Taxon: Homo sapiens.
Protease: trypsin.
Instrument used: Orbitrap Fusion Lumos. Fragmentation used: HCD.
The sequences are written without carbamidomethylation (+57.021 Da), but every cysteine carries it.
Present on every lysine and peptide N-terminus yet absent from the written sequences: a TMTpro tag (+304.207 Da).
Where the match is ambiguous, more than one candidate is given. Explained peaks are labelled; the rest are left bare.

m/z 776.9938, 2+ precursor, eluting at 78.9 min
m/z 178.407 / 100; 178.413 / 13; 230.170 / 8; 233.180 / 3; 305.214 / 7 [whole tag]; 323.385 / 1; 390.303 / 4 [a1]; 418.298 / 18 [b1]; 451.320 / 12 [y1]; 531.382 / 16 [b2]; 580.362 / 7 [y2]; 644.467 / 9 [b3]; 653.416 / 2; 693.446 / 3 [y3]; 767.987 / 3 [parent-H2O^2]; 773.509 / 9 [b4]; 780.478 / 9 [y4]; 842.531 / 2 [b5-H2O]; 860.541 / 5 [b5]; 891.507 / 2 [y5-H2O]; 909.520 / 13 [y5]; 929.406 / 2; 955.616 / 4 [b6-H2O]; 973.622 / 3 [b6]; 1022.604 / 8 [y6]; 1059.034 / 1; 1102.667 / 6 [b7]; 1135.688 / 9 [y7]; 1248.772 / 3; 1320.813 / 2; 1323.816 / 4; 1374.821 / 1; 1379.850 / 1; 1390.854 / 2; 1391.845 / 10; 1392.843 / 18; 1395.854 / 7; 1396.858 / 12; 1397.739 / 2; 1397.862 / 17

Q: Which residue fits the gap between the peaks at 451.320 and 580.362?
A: With a residue mass of 129.043, glutamate (E) matches the gap of 129.042.

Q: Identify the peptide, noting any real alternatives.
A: LLIESLEK - 99%

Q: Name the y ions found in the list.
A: y1, y2, y3, y4, y5, y6 and y7.

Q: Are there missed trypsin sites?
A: It has none.

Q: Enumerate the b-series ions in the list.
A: b1, b2, b3, b4, b5, b6 and b7.